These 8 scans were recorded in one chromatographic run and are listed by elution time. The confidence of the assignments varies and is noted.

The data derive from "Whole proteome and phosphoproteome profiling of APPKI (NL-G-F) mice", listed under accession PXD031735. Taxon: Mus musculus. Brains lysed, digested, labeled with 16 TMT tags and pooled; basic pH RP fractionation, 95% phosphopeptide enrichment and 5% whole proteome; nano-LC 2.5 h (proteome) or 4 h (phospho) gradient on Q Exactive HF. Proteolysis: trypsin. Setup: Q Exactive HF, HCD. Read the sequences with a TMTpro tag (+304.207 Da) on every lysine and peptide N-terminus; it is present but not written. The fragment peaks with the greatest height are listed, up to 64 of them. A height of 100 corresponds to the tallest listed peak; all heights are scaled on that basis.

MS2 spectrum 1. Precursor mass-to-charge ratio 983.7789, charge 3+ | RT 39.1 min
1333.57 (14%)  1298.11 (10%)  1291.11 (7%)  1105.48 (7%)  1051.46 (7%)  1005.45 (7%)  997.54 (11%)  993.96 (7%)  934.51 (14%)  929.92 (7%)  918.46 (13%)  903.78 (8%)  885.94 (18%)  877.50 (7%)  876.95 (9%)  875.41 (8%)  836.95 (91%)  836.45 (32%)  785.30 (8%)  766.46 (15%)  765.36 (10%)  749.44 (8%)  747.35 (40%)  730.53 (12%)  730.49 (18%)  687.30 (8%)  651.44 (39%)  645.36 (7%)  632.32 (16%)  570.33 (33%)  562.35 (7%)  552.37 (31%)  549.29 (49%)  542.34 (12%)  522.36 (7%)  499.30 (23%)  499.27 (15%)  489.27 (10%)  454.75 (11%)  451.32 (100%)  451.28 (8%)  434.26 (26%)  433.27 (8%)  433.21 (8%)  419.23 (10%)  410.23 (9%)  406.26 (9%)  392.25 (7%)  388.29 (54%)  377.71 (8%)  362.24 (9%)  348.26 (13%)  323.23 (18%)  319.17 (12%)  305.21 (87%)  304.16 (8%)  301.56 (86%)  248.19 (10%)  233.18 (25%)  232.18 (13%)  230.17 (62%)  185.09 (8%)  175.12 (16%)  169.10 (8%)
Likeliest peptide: GHAPSTAAPAPSPAPMSSSVQS(ph)DEER via the M+1 peak
Confidence: outside chance, 30%
Runners-up: GHAPSTAAPAPSPAPMSSS(ph)VQSDEER via the M+1 peak - outside chance, 20%; GHAPSTAAPAPSPAPMSS(ph)SVQSDEER via the M+1 peak - outside chance, 20%; GHAPSTAAPAPSPAPMS(ph)SSVQSDEER via the M+1 peak - outside chance, 15%
The peaks do not settle the modification site.
Protein: Transmembrane protein 163 (Tmem163, Q8C996); Organism: Mus musculus; Observed mass: 2948.315 Da (M+1 peak)
Assignments for the leading candidate:
1333.57 (14%)(y(12)-H3PO4)  1298.11 (10%)(unknown)  1291.11 (7%)(unknown)  1105.48 (7%)(y(10)-H3PO4)  1051.46 (7%)(unknown)  1005.45 (7%)(unknown)  997.54 (11%)(b(8))  993.96 (7%)(unknown)  934.51 (14%)(unknown)  929.92 (7%)(unknown)  918.46 (13%)(unknown)  903.78 (8%)(unknown)  885.94 (18%)(unknown)  877.50 (7%)(unknown)  876.95 (9%)(unknown)  875.41 (8%)(unknown)  836.95 (91%)(unknown)  836.45 (32%)(unknown)  785.30 (8%)(unknown)  766.46 (15%)(unknown)  765.36 (10%)(unknown)  749.44 (8%)(unknown)  747.35 (40%)(unknown)  730.53 (12%)(unknown)  730.49 (18%)(unknown)  687.30 (8%)(unknown)  651.44 (39%)(unknown)  645.36 (7%)(unknown)  632.32 (16%)(unknown)  570.33 (33%)(b(3))  562.35 (7%)(unknown)  552.37 (31%)(unknown)  549.29 (49%)(unknown)  542.34 (12%)(a(3))  522.36 (7%)(unknown)  499.30 (23%)(b(2))  499.27 (15%)(b(8)++)  489.27 (10%)(unknown)  454.75 (11%)(b(7)-H2O++)  451.32 (100%)(unknown)  451.28 (8%)(unknown)  434.26 (26%)(unknown)  433.27 (8%)(unknown)  433.21 (8%)(y(3))  419.23 (10%)(b(6)-H2O++)  410.23 (9%)(unknown)  406.26 (9%)(unknown)  392.25 (7%)(unknown)  388.29 (54%)(unknown)  377.71 (8%)(b(5)++)  362.24 (9%)(b(1))  348.26 (13%)(unknown)  323.23 (18%)(unknown)  319.17 (12%)(unknown)  305.21 (87%)(tag ion)  304.16 (8%)(y(2))  301.56 (86%)(unknown)  248.19 (10%)(unknown)  233.18 (25%)(unknown)  232.18 (13%)(unknown)  230.17 (62%)(unknown)  185.09 (8%)(unknown)  175.12 (16%)(y(1))  169.10 (8%)(unknown)

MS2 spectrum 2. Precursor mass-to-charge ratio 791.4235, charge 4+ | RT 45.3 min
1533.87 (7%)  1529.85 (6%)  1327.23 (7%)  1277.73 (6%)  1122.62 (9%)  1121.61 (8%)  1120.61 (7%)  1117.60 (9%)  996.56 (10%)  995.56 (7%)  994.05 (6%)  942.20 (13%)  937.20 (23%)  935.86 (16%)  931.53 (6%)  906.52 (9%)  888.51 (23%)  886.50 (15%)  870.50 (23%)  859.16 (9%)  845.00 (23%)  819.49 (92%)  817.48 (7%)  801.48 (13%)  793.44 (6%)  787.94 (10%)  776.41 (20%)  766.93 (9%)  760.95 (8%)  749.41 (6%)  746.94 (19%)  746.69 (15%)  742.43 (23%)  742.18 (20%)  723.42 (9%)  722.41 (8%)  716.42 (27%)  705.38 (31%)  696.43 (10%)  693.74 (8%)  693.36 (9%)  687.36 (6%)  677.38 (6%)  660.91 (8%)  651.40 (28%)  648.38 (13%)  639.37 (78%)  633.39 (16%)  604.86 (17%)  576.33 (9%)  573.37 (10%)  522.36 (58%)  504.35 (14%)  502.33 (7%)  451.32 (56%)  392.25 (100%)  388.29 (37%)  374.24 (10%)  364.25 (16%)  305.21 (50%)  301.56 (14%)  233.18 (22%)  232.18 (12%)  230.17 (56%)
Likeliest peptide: SPSEAKS(ph)PAEAKS(ph)PAEAK via the M+1 peak
Confidence: secure, 98%
Runners-up: none
Molecular formula: C107[13C]28H227N25[15N]8O47P2; Backbone bonds with an ion: 9 of 17; Protein: Neurofilament heavy polypeptide (Nefh, P19246); Organism: Mus musculus; Observed mass: 3161.665 Da (M+1 peak)
Assignments:
1533.87 (7%)(unknown)  1529.85 (6%)(unknown)  1327.23 (7%)(unknown)  1277.73 (6%)(unknown)  1122.62 (9%)(unknown)  1121.61 (8%)(unknown)  1120.61 (7%)(unknown)  1117.60 (9%)(unknown)  996.56 (10%)(unknown)  995.56 (7%)(unknown)  994.05 (6%)(unknown)  942.20 (13%)(unknown)  937.20 (23%)(unknown)  935.86 (16%)(unknown)  931.53 (6%)(unknown)  906.52 (9%)(unknown)  888.51 (23%)(y(6)-H3PO4)  886.50 (15%)(unknown)  870.50 (23%)(unknown)  859.16 (9%)(unknown)  845.00 (23%)(y(11)-H3PO4++)  819.49 (92%)(y(5))  817.48 (7%)(int(PSEAK))  801.48 (13%)(y(5)-H2O)  793.44 (6%)(unknown)  787.94 (10%)(b(10)-H3PO4++)  776.41 (20%)(b(5))  766.93 (9%)(unknown)  760.95 (8%)(y(9)-H3PO4++)  749.41 (6%)(unknown)  746.94 (19%)(unknown)  746.69 (15%)(unknown)  742.43 (23%)(unknown)  742.18 (20%)(unknown)  723.42 (9%)(b(9)-H3PO4++)  722.41 (8%)(unknown)  716.42 (27%)(unknown)  705.38 (31%)(b(4))  696.43 (10%)(y(8)-H3PO4++)  693.74 (8%)(unknown)  693.36 (9%)(y(17)++++)  687.36 (6%)(b(4)-H2O)  677.38 (6%)(a(4))  660.91 (8%)(y(7)-H3PO4++)  651.40 (28%)(y(3))  648.38 (13%)(unknown)  639.37 (78%)(b(7)-H3PO4++)  633.39 (16%)(y(3)-H2O)  604.86 (17%)(b(6)++)  576.33 (9%)(b(3))  573.37 (10%)(unknown)  522.36 (58%)(y(2))  504.35 (14%)(y(2)-H2O)  502.33 (7%)(unknown)  451.32 (56%)(y(1))  392.25 (100%)(b(1))  388.29 (37%)(unknown)  374.24 (10%)(unknown)  364.25 (16%)(a(1))  305.21 (50%)(tag ion)  301.56 (14%)(unknown)  233.18 (22%)(unknown)  232.18 (12%)(unknown)  230.17 (56%)(unknown)

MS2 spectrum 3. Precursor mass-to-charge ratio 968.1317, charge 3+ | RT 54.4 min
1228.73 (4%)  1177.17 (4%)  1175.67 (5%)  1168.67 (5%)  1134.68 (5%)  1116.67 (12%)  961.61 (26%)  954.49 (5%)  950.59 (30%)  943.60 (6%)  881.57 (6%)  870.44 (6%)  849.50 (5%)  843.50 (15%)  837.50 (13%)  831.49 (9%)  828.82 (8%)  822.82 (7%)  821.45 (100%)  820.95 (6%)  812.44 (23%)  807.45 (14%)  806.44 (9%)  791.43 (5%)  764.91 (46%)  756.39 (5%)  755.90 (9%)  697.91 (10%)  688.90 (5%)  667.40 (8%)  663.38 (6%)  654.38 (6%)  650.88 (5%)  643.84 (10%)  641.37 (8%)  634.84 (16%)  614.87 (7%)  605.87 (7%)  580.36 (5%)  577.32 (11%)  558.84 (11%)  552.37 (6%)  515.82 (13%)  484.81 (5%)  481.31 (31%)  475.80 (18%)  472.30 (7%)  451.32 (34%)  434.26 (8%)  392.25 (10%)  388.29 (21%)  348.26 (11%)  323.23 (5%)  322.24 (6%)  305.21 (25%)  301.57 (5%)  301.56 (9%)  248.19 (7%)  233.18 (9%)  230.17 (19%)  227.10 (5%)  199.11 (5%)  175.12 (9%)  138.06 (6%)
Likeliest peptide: SGKS(ph)PS(ph)PS(ph)PTS(ph)PGSLRK
Confidence: uncertain, 50%
Runners-up: none
Observed mass: 2901.373 Da
Assignments:
1228.73 (4%)(y(9)-H3PO4)  1177.17 (4%)(unknown)  1175.67 (5%)(unknown)  1168.67 (5%)(unknown)  1134.68 (5%)(unknown)  1116.67 (12%)(unknown)  961.61 (26%)(y(6))  954.49 (5%)(unknown)  950.59 (30%)(b(4)-H3PO4)  943.60 (6%)(y(6)-H2O)  881.57 (6%)(b(3))  870.44 (6%)(unknown)  849.50 (5%)(unknown)  843.50 (15%)(unknown)  837.50 (13%)(unknown)  831.49 (9%)(unknown)  828.82 (8%)(unknown)  822.82 (7%)(unknown)  821.45 (100%)(unknown)  820.95 (6%)(unknown)  812.44 (23%)(unknown)  807.45 (14%)(unknown)  806.44 (9%)(unknown)  791.43 (5%)(unknown)  764.91 (46%)(unknown)  756.39 (5%)(unknown)  755.90 (9%)(unknown)  697.91 (10%)(unknown)  688.90 (5%)(unknown)  667.40 (8%)(unknown)  663.38 (6%)(unknown)  654.38 (6%)(unknown)  650.88 (5%)(unknown)  643.84 (10%)(unknown)  641.37 (8%)(unknown)  634.84 (16%)(unknown)  614.87 (7%)(y(9)-H3PO4++)  605.87 (7%)(unknown)  580.36 (5%)(unknown)  577.32 (11%)(unknown)  558.84 (11%)(unknown)  552.37 (6%)(unknown)  515.82 (13%)(y(7)-H3PO4++)  484.81 (5%)(unknown)  481.31 (31%)(y(6)++)  475.80 (18%)(b(4)-H3PO4++)  472.30 (7%)(y(6)-H2O++)  451.32 (34%)(y(1))  434.26 (8%)(unknown)  392.25 (10%)(b(1))  388.29 (21%)(unknown)  348.26 (11%)(unknown)  323.23 (5%)(unknown)  322.24 (6%)(unknown)  305.21 (25%)(tag ion)  301.57 (5%)(unknown)  301.56 (9%)(unknown)  248.19 (7%)(unknown)  233.18 (9%)(unknown)  230.17 (19%)(unknown)  227.10 (5%)(unknown)  199.11 (5%)(unknown)  175.12 (9%)(unknown)  138.06 (6%)(unknown)

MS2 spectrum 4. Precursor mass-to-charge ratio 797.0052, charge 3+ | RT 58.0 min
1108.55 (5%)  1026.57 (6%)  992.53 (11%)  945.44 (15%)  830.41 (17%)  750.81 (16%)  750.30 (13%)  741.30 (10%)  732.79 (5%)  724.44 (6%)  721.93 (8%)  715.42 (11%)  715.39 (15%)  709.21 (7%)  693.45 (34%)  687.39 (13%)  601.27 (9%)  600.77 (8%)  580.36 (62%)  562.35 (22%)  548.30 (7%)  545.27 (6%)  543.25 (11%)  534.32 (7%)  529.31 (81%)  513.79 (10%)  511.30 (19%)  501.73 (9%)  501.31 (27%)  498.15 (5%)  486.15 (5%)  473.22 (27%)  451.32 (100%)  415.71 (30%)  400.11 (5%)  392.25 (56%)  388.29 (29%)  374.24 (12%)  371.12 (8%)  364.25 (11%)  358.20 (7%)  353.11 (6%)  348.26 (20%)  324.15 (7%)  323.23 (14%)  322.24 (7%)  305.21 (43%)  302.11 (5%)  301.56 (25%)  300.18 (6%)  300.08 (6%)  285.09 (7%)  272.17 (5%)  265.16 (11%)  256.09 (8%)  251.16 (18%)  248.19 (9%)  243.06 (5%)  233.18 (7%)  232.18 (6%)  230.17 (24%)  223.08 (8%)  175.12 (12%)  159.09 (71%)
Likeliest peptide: SHWDDGT(ph)N(deam)DS(ph)DLEK via the M+1 peak
Confidence: probable, 90%
Runners-up: none
Molecular formula: C82[13C]14H146N20[15N]4O42P2; Backbone bonds with an ion: 9 of 13; Protein: Microtubule-associated protein 1A (Map1a, Q9QYR6); Organism: Mus musculus; Observed mass: 2387.994 Da (M+1 peak)
Assignments:
1108.55 (5%)(unknown)  1026.57 (6%)(unknown)  992.53 (11%)(y(6)-H3PO4)  945.44 (15%)(b(5))  830.41 (17%)(b(4))  750.81 (16%)(unknown)  750.30 (13%)(unknown)  741.30 (10%)(unknown)  732.79 (5%)(unknown)  724.44 (6%)(unknown)  721.93 (8%)(unknown)  715.42 (11%)(unknown)  715.39 (15%)(b(3))  709.21 (7%)(unknown)  693.45 (34%)(y(3))  687.39 (13%)(a(3))  601.27 (9%)(b(8)-H3PO4++ iso1)  600.77 (8%)(b(8)-H3PO4++)  580.36 (62%)(y(2))  562.35 (22%)(y(2)-H2O)  548.30 (7%)(unknown)  545.27 (6%)(unknown)  543.25 (11%)(b(7)-H3PO4++)  534.32 (7%)(unknown)  529.31 (81%)(b(2))  513.79 (10%)(unknown)  511.30 (19%)(b(2)-H2O)  501.73 (9%)(b(6)++)  501.31 (27%)(a(2))  498.15 (5%)(unknown)  486.15 (5%)(unknown)  473.22 (27%)(b(5)++)  451.32 (100%)(y(1))  415.71 (30%)(b(4)++)  400.11 (5%)(unknown)  392.25 (56%)(b(1))  388.29 (29%)(unknown)  374.24 (12%)(unknown)  371.12 (8%)(unknown)  364.25 (11%)(a(1))  358.20 (7%)(b(3)++)  353.11 (6%)(unknown)  348.26 (20%)(unknown)  324.15 (7%)(int(HW))  323.23 (14%)(unknown)  322.24 (7%)(unknown)  305.21 (43%)(tag ion)  302.11 (5%)(int(WD))  301.56 (25%)(unknown)  300.18 (6%)(unknown)  300.08 (6%)(unknown)  285.09 (7%)(unknown)  272.17 (5%)(unknown)  265.16 (11%)(b(2)++)  256.09 (8%)(unknown)  251.16 (18%)(unknown)  248.19 (9%)(unknown)  243.06 (5%)(unknown)  233.18 (7%)(unknown)  232.18 (6%)(unknown)  230.17 (24%)(unknown)  223.08 (8%)(unknown)  175.12 (12%)(unknown)  159.09 (71%)(Imm-W)

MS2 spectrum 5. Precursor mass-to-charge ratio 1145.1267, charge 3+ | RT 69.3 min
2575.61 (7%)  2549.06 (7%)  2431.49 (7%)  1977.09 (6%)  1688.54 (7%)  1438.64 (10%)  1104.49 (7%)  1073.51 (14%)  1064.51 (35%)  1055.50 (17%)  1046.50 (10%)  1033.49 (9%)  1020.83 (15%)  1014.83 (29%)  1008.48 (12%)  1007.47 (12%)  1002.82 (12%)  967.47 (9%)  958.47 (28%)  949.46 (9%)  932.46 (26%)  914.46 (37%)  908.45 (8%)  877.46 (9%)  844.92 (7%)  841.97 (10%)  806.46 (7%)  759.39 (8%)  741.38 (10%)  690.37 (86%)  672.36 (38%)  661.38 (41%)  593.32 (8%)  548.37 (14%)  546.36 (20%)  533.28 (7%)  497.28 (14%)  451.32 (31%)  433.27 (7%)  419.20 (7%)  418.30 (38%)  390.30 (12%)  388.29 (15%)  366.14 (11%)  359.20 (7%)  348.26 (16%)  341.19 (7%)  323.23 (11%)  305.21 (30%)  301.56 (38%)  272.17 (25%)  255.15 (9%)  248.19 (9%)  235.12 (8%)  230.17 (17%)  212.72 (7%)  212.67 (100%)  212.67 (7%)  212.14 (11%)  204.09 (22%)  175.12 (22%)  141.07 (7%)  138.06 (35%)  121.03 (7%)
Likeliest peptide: LQDSS(ph)DPDT(ph)GS(ph)EEEVSSRLS(ph)PPHSPR
Confidence: outside chance, 30%
Runners-up: LQDS(ph)SDPDT(ph)GS(ph)EEEVSSRLS(ph)PPHSPR - outside chance, 15%; LQDSS(ph)DPDTGS(ph)EEEVSS(ph)RLS(ph)PPHSPR - outside chance, 5%; LQDSS(ph)DPDTGSEEEVS(ph)S(ph)RLS(ph)PPHSPR - outside chance, 5%
The peaks do not settle the modification site.
Observed mass: 3432.358 Da
Assignments for the leading candidate:
2575.61 (7%)(unknown)  2549.06 (7%)(unknown)  2431.49 (7%)(unknown)  1977.09 (6%)(unknown)  1688.54 (7%)(unknown)  1438.64 (10%)(unknown)  1104.49 (7%)(unknown)  1073.51 (14%)(unknown)  1064.51 (35%)(unknown)  1055.50 (17%)(unknown)  1046.50 (10%)(unknown)  1033.49 (9%)(unknown)  1020.83 (15%)(unknown)  1014.83 (29%)(unknown)  1008.48 (12%)(unknown)  1007.47 (12%)(unknown)  1002.82 (12%)(unknown)  967.47 (9%)(unknown)  958.47 (28%)(unknown)  949.46 (9%)(unknown)  932.46 (26%)(b(6)-H3PO4)  914.46 (37%)(unknown)  908.45 (8%)(unknown)  877.46 (9%)(unknown)  844.92 (7%)(y(15)-H3PO4++)  841.97 (10%)(unknown)  806.46 (7%)(unknown)  759.39 (8%)(y(7)-H3PO4)  741.38 (10%)(unknown)  690.37 (86%)(y(6))  672.36 (38%)(y(6)-H2O)  661.38 (41%)(b(3))  593.32 (8%)(y(5))  548.37 (14%)(unknown)  546.36 (20%)(b(2))  533.28 (7%)(unknown)  497.28 (14%)(unknown)  451.32 (31%)(unknown)  433.27 (7%)(unknown)  419.20 (7%)(int(PPHS))  418.30 (38%)(b(1))  390.30 (12%)(a(1))  388.29 (15%)(unknown)  366.14 (11%)(unknown)  359.20 (7%)(y(3))  348.26 (16%)(unknown)  341.19 (7%)(y(3)-H2O)  323.23 (11%)(unknown)  305.21 (30%)(tag ion)  301.56 (38%)(unknown)  272.17 (25%)(y(2))  255.15 (9%)(y(2)-NH3)  248.19 (9%)(unknown)  235.12 (8%)(unknown)  230.17 (17%)(unknown)  212.72 (7%)(unknown)  212.67 (100%)(unknown)  212.67 (7%)(unknown)  212.14 (11%)(unknown)  204.09 (22%)(unknown)  175.12 (22%)(y(1))  141.07 (7%)(unknown)  138.06 (35%)(unknown)  121.03 (7%)(unknown)

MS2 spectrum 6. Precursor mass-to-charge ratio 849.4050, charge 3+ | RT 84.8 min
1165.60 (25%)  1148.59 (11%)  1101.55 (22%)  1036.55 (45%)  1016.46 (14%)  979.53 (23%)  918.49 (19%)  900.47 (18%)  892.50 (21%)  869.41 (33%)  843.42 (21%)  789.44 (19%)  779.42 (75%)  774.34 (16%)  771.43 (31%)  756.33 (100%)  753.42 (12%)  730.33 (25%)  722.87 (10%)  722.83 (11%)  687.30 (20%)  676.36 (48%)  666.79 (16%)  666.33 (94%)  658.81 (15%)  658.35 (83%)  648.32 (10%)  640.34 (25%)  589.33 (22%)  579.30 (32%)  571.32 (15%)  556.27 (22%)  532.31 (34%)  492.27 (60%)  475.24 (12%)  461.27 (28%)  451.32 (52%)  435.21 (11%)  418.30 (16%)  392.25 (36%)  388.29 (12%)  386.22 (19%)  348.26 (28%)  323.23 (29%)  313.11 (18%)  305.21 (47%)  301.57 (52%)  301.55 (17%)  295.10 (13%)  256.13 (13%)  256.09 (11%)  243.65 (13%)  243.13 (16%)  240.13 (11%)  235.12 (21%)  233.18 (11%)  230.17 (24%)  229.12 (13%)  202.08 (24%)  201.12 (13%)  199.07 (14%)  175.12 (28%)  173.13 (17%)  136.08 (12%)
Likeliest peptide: SS(ph)AGSLESNVEGSIISSPHM(ox)R via the M+1 peak
Confidence: probable, 95%
Runners-up: none
Molecular formula: C95[13C]7H171N28[15N]2O41PS; Backbone bonds with an ion: 8 of 20; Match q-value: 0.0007; Protein: IQ motif and Sec7 domain 1 (Iqsec1, E9PUA3); Organism: Mus musculus; Observed mass: 2545.193 Da (M+1 peak)
Assignments:
1165.60 (25%)(y(11)-CH4SO)  1148.59 (11%)(unknown)  1101.55 (22%)(unknown)  1036.55 (45%)(y(10)-CH4SO)  1016.46 (14%)(b(7))  979.53 (23%)(y(9)-CH4SO)  918.49 (19%)(b(7)-H3PO4)  900.47 (18%)(unknown)  892.50 (21%)(y(8)-CH4SO)  869.41 (33%)(b(6)-H2O)  843.42 (21%)(y(7))  789.44 (19%)(b(6)-H3PO4)  779.42 (75%)(y(7)-CH4SO)  774.34 (16%)(b(5))  771.43 (31%)(unknown)  756.33 (100%)(b(5)-H2O)  753.42 (12%)(unknown)  730.33 (25%)(y(6))  722.87 (10%)(unknown)  722.83 (11%)(unknown)  687.30 (20%)(b(4))  676.36 (48%)(b(5)-H3PO4)  666.79 (16%)(unknown)  666.33 (94%)(y(6)-CH4SO)  658.81 (15%)(unknown)  658.35 (83%)(unknown)  648.32 (10%)(unknown)  640.34 (25%)(unknown)  589.33 (22%)(b(4)-H3PO4)  579.30 (32%)(y(5)-CH4SO)  571.32 (15%)(unknown)  556.27 (22%)(y(4))  532.31 (34%)(b(3)-H3PO4)  492.27 (60%)(y(4)-CH4SO)  475.24 (12%)(unknown)  461.27 (28%)(b(2)-H3PO4)  451.32 (52%)(unknown)  435.21 (11%)(unknown)  418.30 (16%)(unknown)  392.25 (36%)(b(1))  388.29 (12%)(unknown)  386.22 (19%)(unknown)  348.26 (28%)(unknown)  323.23 (29%)(unknown)  313.11 (18%)(unknown)  305.21 (47%)(tag ion)  301.57 (52%)(unknown)  301.55 (17%)(unknown)  295.10 (13%)(unknown)  256.13 (13%)(unknown)  256.09 (11%)(unknown)  243.65 (13%)(unknown)  243.13 (16%)(unknown)  240.13 (11%)(unknown)  235.12 (21%)(unknown)  233.18 (11%)(unknown)  230.17 (24%)(unknown)  229.12 (13%)(unknown)  202.08 (24%)(unknown)  201.12 (13%)(unknown)  199.07 (14%)(unknown)  175.12 (28%)(y(1))  173.13 (17%)(unknown)  136.08 (12%)(unknown)

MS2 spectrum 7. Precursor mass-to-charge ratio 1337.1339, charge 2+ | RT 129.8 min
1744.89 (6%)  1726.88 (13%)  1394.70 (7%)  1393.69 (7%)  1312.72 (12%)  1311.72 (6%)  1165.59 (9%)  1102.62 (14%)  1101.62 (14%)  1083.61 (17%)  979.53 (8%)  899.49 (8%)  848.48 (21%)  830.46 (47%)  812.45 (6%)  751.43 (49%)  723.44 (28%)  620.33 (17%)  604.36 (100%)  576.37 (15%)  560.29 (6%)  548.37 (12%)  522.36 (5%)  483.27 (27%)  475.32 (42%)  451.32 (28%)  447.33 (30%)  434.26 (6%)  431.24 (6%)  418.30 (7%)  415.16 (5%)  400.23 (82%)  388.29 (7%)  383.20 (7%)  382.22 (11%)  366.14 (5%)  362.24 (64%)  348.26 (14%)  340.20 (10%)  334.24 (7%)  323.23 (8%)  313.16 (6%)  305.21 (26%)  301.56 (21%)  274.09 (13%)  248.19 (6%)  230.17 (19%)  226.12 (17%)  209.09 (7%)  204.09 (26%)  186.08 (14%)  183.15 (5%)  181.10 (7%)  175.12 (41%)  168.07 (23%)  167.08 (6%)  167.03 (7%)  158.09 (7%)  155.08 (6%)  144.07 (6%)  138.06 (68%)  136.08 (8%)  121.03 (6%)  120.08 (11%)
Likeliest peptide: GIEFPMADLDALS(ph)PIHT(ph)PQR via the M+1 peak
Confidence: secure, 99%
Runners-up: none
Molecular formula: C106[13C]7H181N27[15N]2O39P2S; Backbone bonds with an ion: 10 of 19; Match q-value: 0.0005; Protein: TOM1-like protein 2 (Tom1l2, Q5SRX1); Organism: Mus musculus; Observed mass: 2672.253 Da (M+1 peak)
Assignments:
1744.89 (6%)(unknown)  1726.88 (13%)(unknown)  1394.70 (7%)(b(10) iso1)  1393.69 (7%)(b(10))  1312.72 (12%)(unknown)  1311.72 (6%)(unknown)  1165.59 (9%)(b(8))  1102.62 (14%)(unknown)  1101.62 (14%)(unknown)  1083.61 (17%)(unknown)  979.53 (8%)(b(6))  899.49 (8%)(unknown)  848.48 (21%)(b(5))  830.46 (47%)(unknown)  812.45 (6%)(unknown)  751.43 (49%)(b(4))  723.44 (28%)(a(4))  620.33 (17%)(y(5)-H3PO4)  604.36 (100%)(b(3))  576.37 (15%)(a(3))  560.29 (6%)(unknown)  548.37 (12%)(unknown)  522.36 (5%)(unknown)  483.27 (27%)(y(4)-H3PO4)  475.32 (42%)(b(2))  451.32 (28%)(unknown)  447.33 (30%)(a(2))  434.26 (6%)(unknown)  431.24 (6%)(unknown)  418.30 (7%)(unknown)  415.16 (5%)(int(PMAD))  400.23 (82%)(y(3))  388.29 (7%)(unknown)  383.20 (7%)(y(3)-NH3)  382.22 (11%)(y(3)-H2O)  366.14 (5%)(unknown)  362.24 (64%)(b(1))  348.26 (14%)(unknown)  340.20 (10%)(unknown)  334.24 (7%)(a(1))  323.23 (8%)(unknown)  313.16 (6%)(unknown)  305.21 (26%)(tag ion)  301.56 (21%)(unknown)  274.09 (13%)(unknown)  248.19 (6%)(unknown)  230.17 (19%)(unknown)  226.12 (17%)(int(PQ))  209.09 (7%)(unknown)  204.09 (26%)(unknown)  186.08 (14%)(unknown)  183.15 (5%)(unknown)  181.10 (7%)(unknown)  175.12 (41%)(y(1))  168.07 (23%)(unknown)  167.08 (6%)(unknown)  167.03 (7%)(unknown)  158.09 (7%)(y(1)-NH3)  155.08 (6%)(unknown)  144.07 (6%)(unknown)  138.06 (68%)(unknown)  136.08 (8%)(unknown)  121.03 (6%)(unknown)  120.08 (11%)(Imm-F)

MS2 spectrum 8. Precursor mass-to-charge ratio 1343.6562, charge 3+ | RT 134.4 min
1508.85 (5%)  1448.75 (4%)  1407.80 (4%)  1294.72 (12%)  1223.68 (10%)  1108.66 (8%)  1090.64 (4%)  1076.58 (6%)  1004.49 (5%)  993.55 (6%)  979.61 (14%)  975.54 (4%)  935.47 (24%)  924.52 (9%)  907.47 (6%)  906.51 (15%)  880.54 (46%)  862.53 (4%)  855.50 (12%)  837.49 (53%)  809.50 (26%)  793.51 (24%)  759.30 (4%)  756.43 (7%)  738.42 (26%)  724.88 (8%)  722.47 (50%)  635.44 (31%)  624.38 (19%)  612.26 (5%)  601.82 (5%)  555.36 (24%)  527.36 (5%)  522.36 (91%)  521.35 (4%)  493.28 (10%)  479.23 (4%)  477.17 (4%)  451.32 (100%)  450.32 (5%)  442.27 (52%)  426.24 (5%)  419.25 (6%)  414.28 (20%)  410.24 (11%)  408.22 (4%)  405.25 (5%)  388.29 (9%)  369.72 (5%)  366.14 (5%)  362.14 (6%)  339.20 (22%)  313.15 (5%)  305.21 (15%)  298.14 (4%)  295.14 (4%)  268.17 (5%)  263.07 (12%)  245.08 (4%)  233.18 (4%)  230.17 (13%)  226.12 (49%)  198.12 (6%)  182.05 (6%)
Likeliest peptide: HLS(ph)NVSSTGSIDM(ox)VDS(ph)PQLATLADEVSASLAK via the M+1 peak
Confidence: favoured, 75%
Runners-up: HLS(ph)NVSSTGS(ph)IDM(ox)VDSPQLATLADEVSASLAK via the M+1 peak - outside chance, 10%; HLS(ph)NVSS(ph)TGSIDM(ox)VDSPQLATLADEVSASLAK via the M+1 peak - outside chance, 5%
The peaks do not settle the modification site.
Protein: Microtubule-associated protein tau (Mapt, P10637); Organism: Mus musculus; Observed mass: 4027.947 Da (M+1 peak)
Assignments for the leading candidate:
1508.85 (5%)(y(12))  1448.75 (4%)(unknown)  1407.80 (4%)(y(11))  1294.72 (12%)(y(10))  1223.68 (10%)(y(9))  1108.66 (8%)(y(8))  1090.64 (4%)(y(8)-H2O)  1076.58 (6%)(unknown)  1004.49 (5%)(b(6)-H2O)  993.55 (6%)(unknown)  979.61 (14%)(y(7))  975.54 (4%)(unknown)  935.47 (24%)(b(5))  924.52 (9%)(b(6)-H3PO4)  907.47 (6%)(a(5))  906.51 (15%)(unknown)  880.54 (46%)(y(6))  862.53 (4%)(y(6)-H2O)  855.50 (12%)(unknown)  837.49 (53%)(b(5)-H3PO4)  809.50 (26%)(unknown)  793.51 (24%)(y(5))  759.30 (4%)(unknown)  756.43 (7%)(unknown)  738.42 (26%)(b(4)-H3PO4)  724.88 (8%)(unknown)  722.47 (50%)(y(4))  635.44 (31%)(y(3))  624.38 (19%)(b(3)-H3PO4)  612.26 (5%)(unknown)  601.82 (5%)(unknown)  555.36 (24%)(b(2))  527.36 (5%)(a(2))  522.36 (91%)(y(2))  521.35 (4%)(unknown)  493.28 (10%)(unknown)  479.23 (4%)(unknown)  477.17 (4%)(int(DM(ox)VD))  451.32 (100%)(y(1))  450.32 (5%)(unknown)  442.27 (52%)(b(1))  426.24 (5%)(unknown)  419.25 (6%)(b(5)-H3PO4++)  414.28 (20%)(a(1))  410.24 (11%)(int(PQLA))  408.22 (4%)(unknown)  405.25 (5%)(unknown)  388.29 (9%)(unknown)  369.72 (5%)(b(4)-H3PO4++)  366.14 (5%)(unknown)  362.14 (6%)(int(DM(ox)V))  339.20 (22%)(int(PQL))  313.15 (5%)(unknown)  305.21 (15%)(tag ion)  298.14 (4%)(unknown)  295.14 (4%)(unknown)  268.17 (5%)(unknown)  263.07 (12%)(int(DM(ox)))  245.08 (4%)(int(DE))  233.18 (4%)(unknown)  230.17 (13%)(unknown)  226.12 (49%)(int(PQ))  198.12 (6%)(int(PQ-CO))  182.05 (6%)(unknown)